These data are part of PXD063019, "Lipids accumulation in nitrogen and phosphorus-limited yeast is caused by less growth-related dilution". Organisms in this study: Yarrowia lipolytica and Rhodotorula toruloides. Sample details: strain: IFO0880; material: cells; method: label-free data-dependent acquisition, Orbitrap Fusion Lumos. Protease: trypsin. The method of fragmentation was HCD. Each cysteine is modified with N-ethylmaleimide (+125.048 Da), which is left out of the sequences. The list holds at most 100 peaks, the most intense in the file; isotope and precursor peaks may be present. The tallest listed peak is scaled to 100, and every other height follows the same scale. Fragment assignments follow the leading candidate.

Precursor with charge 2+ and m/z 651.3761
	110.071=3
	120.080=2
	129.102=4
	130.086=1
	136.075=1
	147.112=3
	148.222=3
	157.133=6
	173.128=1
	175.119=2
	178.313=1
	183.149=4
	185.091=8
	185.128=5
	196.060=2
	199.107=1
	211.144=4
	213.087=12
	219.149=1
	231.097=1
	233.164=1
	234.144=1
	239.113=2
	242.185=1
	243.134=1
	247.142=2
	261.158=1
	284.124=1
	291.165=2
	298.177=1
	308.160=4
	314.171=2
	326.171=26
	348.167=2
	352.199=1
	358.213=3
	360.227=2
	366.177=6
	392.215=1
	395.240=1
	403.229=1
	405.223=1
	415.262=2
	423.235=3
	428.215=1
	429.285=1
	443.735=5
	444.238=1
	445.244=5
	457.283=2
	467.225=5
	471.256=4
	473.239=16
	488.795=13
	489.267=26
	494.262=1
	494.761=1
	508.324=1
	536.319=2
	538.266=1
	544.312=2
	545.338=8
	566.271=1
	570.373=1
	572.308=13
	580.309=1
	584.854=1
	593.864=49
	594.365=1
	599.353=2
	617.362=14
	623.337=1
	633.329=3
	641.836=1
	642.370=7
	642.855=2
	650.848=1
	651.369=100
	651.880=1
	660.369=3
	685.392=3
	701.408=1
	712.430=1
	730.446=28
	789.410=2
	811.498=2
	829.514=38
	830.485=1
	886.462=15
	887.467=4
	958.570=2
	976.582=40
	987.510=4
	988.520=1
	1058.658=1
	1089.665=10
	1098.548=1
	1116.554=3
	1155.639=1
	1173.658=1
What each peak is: 147.112 is y1 +K, 234.144 is y2 +S, 291.165 is y3 +G, 392.215 is y4 +T, 489.267 is y5 +P, 617.362 is y6 +K, 730.446 is y7 +I, 829.514 is y8 +V, 415.262 is y8++, 976.582 is y9 +F, 488.795 is y9++, 1089.665 is y10 +L, 545.338 is y10++, 593.864 is y11++ +P, 213.087 is b2 +DP, 326.171 is b3 +L, 473.239 is b4 +F, 572.308 is b5 +V, 685.392 is b6 +I, 1155.639 is b11, 129.102 is y1-H2O, 130.086 is y1-NH3, 471.256 is y5-H2O, 599.353 is y6-H2O, 712.430 is y7-H2O, 811.498 is y8-H2O, 958.570 is y9-H2O, 584.854 is y11-H2O++, 308.160 is b3-H2O, 185.091 is a2, 298.177 is a3, 445.244 is a4, 544.312 is a5, 642.370 is precursor-H2O++, 183.149 is int(PL-CO), 199.107 is int(PT), 211.144 is int(PL), 219.149 is int(FV-CO), 233.164 is int(LF-CO), 242.185 is int(IK), 247.142 is int(FV), 261.158 is int(LF), 358.213 is int(PLF), 360.227 is int(LFV), 457.283 is int(PLFV), 120.080 is immonium F, 594.365 is y11++ M+1
Interpretation: DPLFVIKPTGSK, probability 0.99
Formula: C61H100N14O17 | Calculated monoisotopic mass: 1300.7391 Da | Precursor mass error: -1.1 ppm | Explained intensity: 64% | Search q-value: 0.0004 | Measured neutral mass: 1300.738 Da